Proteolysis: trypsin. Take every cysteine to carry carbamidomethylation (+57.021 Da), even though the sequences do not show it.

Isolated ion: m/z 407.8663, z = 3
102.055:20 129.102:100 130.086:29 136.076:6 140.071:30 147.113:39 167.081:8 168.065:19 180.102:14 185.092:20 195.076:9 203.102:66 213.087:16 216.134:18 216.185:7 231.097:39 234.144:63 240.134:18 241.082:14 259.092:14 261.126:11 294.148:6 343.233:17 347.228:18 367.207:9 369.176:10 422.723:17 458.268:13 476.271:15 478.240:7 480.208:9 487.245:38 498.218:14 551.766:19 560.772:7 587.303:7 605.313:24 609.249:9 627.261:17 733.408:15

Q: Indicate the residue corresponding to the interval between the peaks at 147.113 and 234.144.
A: The residue mass of serine (S) is 87.032, which matches the gap of 87.031.

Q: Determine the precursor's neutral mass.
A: 1220.577 Da [(m/z − 1.00728) × 3].

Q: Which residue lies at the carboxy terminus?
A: Lysine, i.e. K.

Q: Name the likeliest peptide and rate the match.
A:
1. TEEEKEEISK 0.99

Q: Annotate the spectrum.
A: 102.055 is imm. E, 129.102 is y1-H2O, 130.086 is y1-NH3, 147.113 is y1, 203.102 is a2, 213.087 is b2-H2O, 216.134 is y2-H2O, 231.097 is b2, 234.144 is y2, 241.082 is int EE-H2O, 259.092 is int EE, 347.228 is y3, 367.207 is y6²⁺, 422.723 is y7-H2O²⁺, 476.271 is y4, 487.245 is y8-H2O²⁺, 551.766 is y9-H2O²⁺, 560.772 is y9²⁺, 587.303 is y5-H2O, 605.313 is y5, 733.408 is y6

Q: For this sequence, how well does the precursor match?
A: We calculate m/z 407.8664, so the error is -0.1 ppm.